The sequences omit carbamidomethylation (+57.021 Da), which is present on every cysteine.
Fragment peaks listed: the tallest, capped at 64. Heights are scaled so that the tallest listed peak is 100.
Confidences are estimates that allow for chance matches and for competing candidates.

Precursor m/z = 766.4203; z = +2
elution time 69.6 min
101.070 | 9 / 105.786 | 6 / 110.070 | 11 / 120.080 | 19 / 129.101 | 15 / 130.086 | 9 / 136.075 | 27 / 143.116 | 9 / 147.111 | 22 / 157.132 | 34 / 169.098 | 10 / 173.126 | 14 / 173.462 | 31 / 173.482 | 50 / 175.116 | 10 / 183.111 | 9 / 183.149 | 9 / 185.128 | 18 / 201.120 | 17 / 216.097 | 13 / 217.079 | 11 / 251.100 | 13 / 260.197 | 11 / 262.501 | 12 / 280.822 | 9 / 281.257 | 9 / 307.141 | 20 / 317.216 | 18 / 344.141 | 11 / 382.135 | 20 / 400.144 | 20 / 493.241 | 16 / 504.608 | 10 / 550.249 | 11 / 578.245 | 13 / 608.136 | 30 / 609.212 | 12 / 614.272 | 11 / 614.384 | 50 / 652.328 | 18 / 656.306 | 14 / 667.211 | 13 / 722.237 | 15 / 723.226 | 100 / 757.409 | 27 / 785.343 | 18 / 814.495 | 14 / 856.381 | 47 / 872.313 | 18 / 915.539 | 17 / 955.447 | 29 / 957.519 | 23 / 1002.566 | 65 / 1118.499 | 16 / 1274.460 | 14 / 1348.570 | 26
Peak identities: y1 at 147.111; y2 at 260.197; y3 at 317.216; y6 at 614.384; y8 at 814.495; y9 at 915.539; y10 at 1002.566; b2 at 216.097; y1-H2O at 129.101; y1-NH3 at 130.086; b4-NH3 at 400.144; a1 at 101.070; precursor-H2O^2 at 757.409
Match: QSNSLSTSLPSLGIK (99%)
Mods: none
Error: +0.5 ppm
Intensity explained: 26%
Observed mass: 1530.826 Da
Order not fixed by the main ion series: Q1-S2, N3-L5, S8-L9, P10-L12
Another precursor seems to contribute: ALDDYVAEYSVCK, 2+, precursor 766.85. Ions: b2 at 185.128; y2 at 307.141; y4 at 493.241; y6 at 785.343; y7 at 856.381; y8 at 955.447

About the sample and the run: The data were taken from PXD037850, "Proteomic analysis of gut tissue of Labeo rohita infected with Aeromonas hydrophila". Species sampled: Labeo rohita. Enzyme: trypsin. Data were collected with HCD fragmentation on Orbitrap Fusion.